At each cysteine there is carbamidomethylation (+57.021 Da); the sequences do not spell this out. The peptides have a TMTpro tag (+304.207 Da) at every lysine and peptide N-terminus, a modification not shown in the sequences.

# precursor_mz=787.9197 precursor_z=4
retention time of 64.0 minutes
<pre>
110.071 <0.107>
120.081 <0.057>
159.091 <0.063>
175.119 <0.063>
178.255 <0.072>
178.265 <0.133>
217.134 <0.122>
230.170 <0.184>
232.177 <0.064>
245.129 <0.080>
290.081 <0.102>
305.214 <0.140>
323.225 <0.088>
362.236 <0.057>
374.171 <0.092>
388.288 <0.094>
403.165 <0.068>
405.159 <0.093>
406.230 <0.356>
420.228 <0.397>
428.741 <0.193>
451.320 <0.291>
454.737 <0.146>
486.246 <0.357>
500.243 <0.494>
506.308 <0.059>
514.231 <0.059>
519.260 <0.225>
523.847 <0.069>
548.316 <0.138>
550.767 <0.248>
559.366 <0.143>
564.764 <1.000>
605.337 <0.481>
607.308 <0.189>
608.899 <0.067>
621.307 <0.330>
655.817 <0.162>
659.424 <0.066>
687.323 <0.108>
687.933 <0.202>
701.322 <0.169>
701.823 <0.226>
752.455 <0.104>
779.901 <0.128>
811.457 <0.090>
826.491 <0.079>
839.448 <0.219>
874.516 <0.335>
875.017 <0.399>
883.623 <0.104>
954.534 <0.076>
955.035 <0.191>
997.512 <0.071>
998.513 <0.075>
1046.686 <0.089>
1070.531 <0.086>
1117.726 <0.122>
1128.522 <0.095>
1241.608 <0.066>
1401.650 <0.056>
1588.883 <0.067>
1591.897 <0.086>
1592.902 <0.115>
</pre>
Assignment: GWGPHCEICPFEGTVAYKK (near certain)
Mods: only the fixed ones
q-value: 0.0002
Source protein: Fibrillin-1 (Fbn1, Q61554)
Taxon: Mus musculus
Observed mass: 3147.650 Da
Residues whose order the peaks leave open: P4-H5, P10-F11
Peak labels:
451.32	y1
883.62	y2
1046.69	y3
523.85	y3^2+
1117.73	y4
559.37	y4^2+
608.90	y5^2+
659.42	y6^2+
687.93	y7^2+
752.46	y8^2+
874.52	y10^2+
954.53	y11^2+
362.24	b1
548.32	b2
605.34	b3
839.45	b5
420.23	b5^2+
500.24	b6^2+
1128.52	b7
564.76	b7^2+
1241.61	b8
621.31	b8^2+
701.32	b9^2+
811.46	a5
217.13	int PF-28
245.13	int PF
290.08	int CE
374.17	int PFE
403.17	int CEI
405.16	int CPF
110.07	Imm-H
120.08	Imm-F
159.09	Imm-W
305.21	intact tag
701.82	b9^2+ 13C
875.02	y10^2+ 13C

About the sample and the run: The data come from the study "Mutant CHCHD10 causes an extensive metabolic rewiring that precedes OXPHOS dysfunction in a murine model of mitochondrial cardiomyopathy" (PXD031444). The sample was sourced from Mus musculus. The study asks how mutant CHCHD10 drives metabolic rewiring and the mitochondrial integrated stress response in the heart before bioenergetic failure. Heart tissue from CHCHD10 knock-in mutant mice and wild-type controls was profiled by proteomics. Proteins were digested with trypsin. Instrument = Orbitrap Fusion Lumos; fragmentation = HCD.